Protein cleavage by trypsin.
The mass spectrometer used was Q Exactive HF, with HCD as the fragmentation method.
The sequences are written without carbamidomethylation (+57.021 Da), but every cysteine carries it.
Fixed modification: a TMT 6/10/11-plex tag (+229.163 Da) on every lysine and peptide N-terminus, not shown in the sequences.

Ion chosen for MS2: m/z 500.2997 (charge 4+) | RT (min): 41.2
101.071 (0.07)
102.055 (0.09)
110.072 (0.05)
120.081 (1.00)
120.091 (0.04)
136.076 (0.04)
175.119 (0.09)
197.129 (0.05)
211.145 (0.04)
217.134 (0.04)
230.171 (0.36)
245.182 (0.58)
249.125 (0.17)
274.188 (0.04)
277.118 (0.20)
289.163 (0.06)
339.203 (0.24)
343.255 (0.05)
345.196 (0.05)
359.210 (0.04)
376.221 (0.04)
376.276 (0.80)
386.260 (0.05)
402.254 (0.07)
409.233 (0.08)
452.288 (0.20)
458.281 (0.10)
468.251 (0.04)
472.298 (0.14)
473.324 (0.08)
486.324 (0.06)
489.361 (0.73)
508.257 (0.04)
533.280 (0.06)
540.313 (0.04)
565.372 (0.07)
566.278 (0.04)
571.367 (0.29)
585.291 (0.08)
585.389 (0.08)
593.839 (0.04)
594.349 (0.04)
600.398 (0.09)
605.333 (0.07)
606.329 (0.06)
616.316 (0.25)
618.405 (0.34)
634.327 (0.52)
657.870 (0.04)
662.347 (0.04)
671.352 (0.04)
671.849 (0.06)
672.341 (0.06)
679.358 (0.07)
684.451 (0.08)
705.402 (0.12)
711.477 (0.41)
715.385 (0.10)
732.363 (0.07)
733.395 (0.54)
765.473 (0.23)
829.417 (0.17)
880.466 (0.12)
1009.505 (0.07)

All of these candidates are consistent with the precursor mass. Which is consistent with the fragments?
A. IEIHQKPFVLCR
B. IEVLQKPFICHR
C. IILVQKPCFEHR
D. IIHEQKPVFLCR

IEVLQKPFICHR, listed as B.

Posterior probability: 0.99
Peak annotations: 175.119 y1 +R, 585.291 y4 +ICH, 732.363 y5 +F, 829.417 y6 +P, 593.839 y7++ +K, 657.870 y8++ +Q, 343.255 b1 +I, 472.298 b2 +E, 571.367 b3 +V, 684.451 b4 +L, 585.389 b6++ +QK, 101.071 imm. Q, 102.055 imm. E, 110.072 imm. H, 120.081 imm. F, 230.171 tag ion
Further peaks fit a co-eluting peptide: ESSTVFELK, charge 3, m/z 499.96; its peaks: 376.276 y1, 489.361 y2, 533.280 b3, 618.405 y3, 634.327 b4, 733.395 b5, 765.473 y4, 880.466 b6, 1009.505 b7